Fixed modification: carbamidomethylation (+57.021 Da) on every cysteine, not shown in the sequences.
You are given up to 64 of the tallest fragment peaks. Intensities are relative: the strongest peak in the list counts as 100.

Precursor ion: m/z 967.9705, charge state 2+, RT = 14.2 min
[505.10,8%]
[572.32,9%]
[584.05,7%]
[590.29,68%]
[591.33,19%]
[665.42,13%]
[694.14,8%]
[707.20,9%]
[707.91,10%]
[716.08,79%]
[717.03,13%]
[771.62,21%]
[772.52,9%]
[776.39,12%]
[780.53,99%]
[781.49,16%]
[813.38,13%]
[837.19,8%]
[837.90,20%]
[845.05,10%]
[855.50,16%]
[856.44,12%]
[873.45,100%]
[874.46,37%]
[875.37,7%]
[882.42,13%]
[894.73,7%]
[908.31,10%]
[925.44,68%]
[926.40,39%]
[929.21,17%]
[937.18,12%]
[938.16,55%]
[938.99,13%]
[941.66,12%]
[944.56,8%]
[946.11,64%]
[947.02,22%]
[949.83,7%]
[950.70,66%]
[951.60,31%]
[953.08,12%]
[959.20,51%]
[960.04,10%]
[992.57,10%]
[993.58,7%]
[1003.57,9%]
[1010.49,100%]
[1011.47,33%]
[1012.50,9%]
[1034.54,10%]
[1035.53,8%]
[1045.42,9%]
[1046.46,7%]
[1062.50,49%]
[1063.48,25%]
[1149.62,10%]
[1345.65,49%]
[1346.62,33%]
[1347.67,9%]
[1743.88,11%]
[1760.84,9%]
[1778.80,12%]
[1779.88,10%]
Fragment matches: y(5) 590.29; y(7) 776.39; y(8) 873.45; y(9) 1010.49; y(10)^2 584.05; y(11)^2 665.42; y(12)^2 716.08; y(13)^2 780.53; y(14)^2 845.05; y(15)^2 894.73; b(4) 505.10; b(7) 925.44; b(8) 1062.50; b(11) 1345.65; b(15) 1760.84; y(5)-H2O 572.32; y(8)-H2O 855.50; y(9)-H2O 992.57; y(10)-NH3 1149.62; y(13)-H2O^2 771.62; b(7)-NH3 908.31; b(8)-NH3 1045.42; b(15)-NH3 1743.88; a(8) 1034.54; parent-H2O^2 959.20; y(5) M+1 591.33; y(8) M+1 874.46; b(7) M+1 926.40; y(9)-H2O M+1 993.58; y(9) M+1 1011.47; b(8)-NH3 M+1 1046.46; b(8) M+1 1063.48; b(11) M+1 1346.62
Peptide candidates:
1. FVEETYRHPGESLQSR [99%]
Mods: none
Precursor mass error: -0.9 ppm
Matched intensity: 67%
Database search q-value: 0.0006
Observed mass: 1933.926 Da
Order taken from the database: G10-E11, S12-S15

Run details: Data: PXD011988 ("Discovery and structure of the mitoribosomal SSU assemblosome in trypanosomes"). The specimen is from Trypanosoma brucei brucei TREU927. Conditions of this sample: strain: TREU927; material: affinity-purified mitoribosomal small subunit assembly intermediate. The digesting enzyme was trypsin. Measurements were performed with LTQ Orbitrap Elite as the instrument. Fragments were measured at unit resolution, so match them within 0.5 m/z.